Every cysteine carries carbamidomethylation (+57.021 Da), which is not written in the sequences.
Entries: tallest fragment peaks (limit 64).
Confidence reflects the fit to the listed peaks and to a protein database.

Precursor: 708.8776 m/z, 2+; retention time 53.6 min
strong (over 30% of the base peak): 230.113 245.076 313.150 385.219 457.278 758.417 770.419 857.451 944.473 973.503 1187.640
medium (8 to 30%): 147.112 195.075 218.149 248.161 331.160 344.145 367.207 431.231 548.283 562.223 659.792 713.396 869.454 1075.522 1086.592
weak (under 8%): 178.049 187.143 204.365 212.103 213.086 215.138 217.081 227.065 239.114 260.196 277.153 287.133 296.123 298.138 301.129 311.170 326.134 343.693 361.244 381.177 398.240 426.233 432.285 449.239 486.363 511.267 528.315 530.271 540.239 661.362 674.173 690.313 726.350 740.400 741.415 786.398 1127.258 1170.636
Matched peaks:
mz,ion
147.112,y1+ +K
248.161,y2+ +T
385.219,y3+ +H
548.283,y4+ +Y
661.362,y5+ +L
758.417,y6+ +P
973.503,y8+ +SQ
1086.592,y9+ +L
1187.640,y10+ +T
230.113,b2+ +TQ
331.160,b3+ +T
367.207,y3-H2O+
530.271,y4-H2O+
740.400,y6-H2O+
869.454,y7-NH3+
212.103,b2-H2O+
213.086,b2-NH3+
313.150,b3-H2O+
426.233,b4-H2O+
187.143,internal-TL-CO
215.138,internal-TL
239.114,internal-HT
277.153,internal-LY
301.129,internal-YH
511.267,internal-PLYH
Best hit: TQTLSQPLYHTK
Assignment confidence: confident
PTMs: none
Matched intensity: 53%
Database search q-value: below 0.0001
From protein: Dipeptidyl anminopeptidase (Bd2519, Q6MK90)
Position in protein: 358-369
Protein's organism: Bdellovibrio bacteriovorus
Stretches of unproven order: T1-Q2, S5-Q6
Probably co-isolated: EDVMSSGGGAAPAAAK [z=2] - y2+ 218.149, b2+ 245.076, b3+ 344.145, y5+ 457.278, y6+ 528.315, y9+ 713.396, y10+ 770.419, y11+ 857.451, y12+ 944.473, y13+ 1075.522

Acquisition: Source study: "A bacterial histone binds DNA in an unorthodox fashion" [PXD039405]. Experimental condition: organism: Bdellovibrio bacteriovorus; material: cells; extract: whole cell extract; method: Q Exactive, HCD, 120 min gradient. Proteins were subjected to digestion with trypsin. Tandem mass spectra were obtained by HCD.